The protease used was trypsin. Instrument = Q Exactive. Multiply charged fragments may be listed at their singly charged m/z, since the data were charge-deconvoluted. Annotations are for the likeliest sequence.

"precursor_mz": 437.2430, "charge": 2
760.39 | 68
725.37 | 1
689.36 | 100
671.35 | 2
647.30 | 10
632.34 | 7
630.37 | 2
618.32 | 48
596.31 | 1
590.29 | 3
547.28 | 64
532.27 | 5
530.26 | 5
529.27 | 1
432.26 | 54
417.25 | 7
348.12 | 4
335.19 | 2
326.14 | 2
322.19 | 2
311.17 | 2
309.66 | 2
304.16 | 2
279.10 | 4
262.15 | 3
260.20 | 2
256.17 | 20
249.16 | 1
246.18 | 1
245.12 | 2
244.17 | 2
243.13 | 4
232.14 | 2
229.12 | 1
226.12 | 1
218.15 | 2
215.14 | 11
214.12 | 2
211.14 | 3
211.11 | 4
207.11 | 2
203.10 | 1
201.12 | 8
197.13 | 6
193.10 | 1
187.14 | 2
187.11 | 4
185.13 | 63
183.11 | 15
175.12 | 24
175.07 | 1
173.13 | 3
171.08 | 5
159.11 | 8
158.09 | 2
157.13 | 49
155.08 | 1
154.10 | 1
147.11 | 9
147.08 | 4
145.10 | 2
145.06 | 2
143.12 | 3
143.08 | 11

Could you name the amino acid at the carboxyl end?
R, arginine.

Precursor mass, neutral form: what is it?
Result 872.471 Da; calc: (m/z − 1.00728) × 2.

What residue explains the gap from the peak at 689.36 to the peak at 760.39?
Taking the difference yields 71.03, in agreement with alanine (A), residue mass 71.04.

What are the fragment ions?
175.12 -> y1, 262.15 -> y2, 432.26 -> y4, 547.28 -> y5, 618.32 -> y6, 309.66 -> y6++, 689.36 -> y7, 760.39 -> y8, 185.13 -> b2, 256.17 -> b3, 158.09 -> y1-NH3, 245.12 -> y2-NH3, 529.27 -> y5-H2O, 530.26 -> y5-NH3, 671.35 -> y7-H2O, 157.13 -> a2, 143.08 -> internal-AA, 173.13 -> internal-LS-CO, 183.11 -> internal-LS-H2O, 201.12 -> internal-LS, 214.12 -> internal-AAA

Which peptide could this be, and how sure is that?
IAAAN[+0.9840]GLSR, almost certain, 99%

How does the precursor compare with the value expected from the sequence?
The calculated value is m/z 437.2431, and the resulting error is -0.2 ppm.

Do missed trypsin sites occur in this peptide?
None present.

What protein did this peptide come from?
phosphoglucomutase (alpha-D-glucose-1,6-bisphosphate-dependent) (pgm-1, Q21742), residues 77 to 85.

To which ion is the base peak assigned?
At m/z 689.36: y7, corresponding to the last 7 residues (AANGLSR), charge 1+.